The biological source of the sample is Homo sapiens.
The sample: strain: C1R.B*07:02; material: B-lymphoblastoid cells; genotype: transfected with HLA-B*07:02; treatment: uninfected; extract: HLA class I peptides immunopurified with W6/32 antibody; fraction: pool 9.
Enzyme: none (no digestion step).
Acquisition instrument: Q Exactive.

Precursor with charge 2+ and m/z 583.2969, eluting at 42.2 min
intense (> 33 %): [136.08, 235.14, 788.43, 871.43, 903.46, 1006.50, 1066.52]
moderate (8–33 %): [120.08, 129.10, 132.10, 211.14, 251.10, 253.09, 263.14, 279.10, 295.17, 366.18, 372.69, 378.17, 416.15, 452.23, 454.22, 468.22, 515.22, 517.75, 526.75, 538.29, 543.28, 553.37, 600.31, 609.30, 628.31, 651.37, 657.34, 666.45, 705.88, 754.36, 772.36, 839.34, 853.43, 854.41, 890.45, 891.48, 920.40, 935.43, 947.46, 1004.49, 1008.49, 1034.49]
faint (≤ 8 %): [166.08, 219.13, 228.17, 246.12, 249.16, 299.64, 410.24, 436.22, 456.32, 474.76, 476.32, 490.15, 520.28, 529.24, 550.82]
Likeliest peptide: VYDHLKDYL - 99%
Theoretical neutral mass: 1164.5815 Da | Mass error: -2.0 ppm | Backbone bonds with an ion: 7 of 8 | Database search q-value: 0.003 | Protein: F-BAR and double SH3 domains protein 2 (FCHSD2, O94868) | Residues: 241-249 | Protein's organism: Homo sapiens
Peak annotations: y1 +L at 132.10; y2 +Y at 295.17; y4 +KD at 538.29; y5 +L at 651.37; y6 +H at 788.43; y7 +D at 903.46; y7++ at 452.23; y8 +Y at 1066.52; b2 +VY at 263.14; b3 +D at 378.17; b4 +H at 515.22; b5 +L at 628.31; b7 +KD at 871.43; b7++ at 436.22; b8 +Y at 1034.49; b8++ at 517.75; y4-H2O at 520.28; b7-H2O at 853.43; b7-NH3 at 854.41; a2 at 235.14; a5 at 600.31; a8 at 1006.50; internal YD-CO at 251.10; internal DH at 253.09; internal YD at 279.10; internal DHL at 366.18; internal YDH at 416.15; internal YDHL at 529.24; immonium Y at 136.08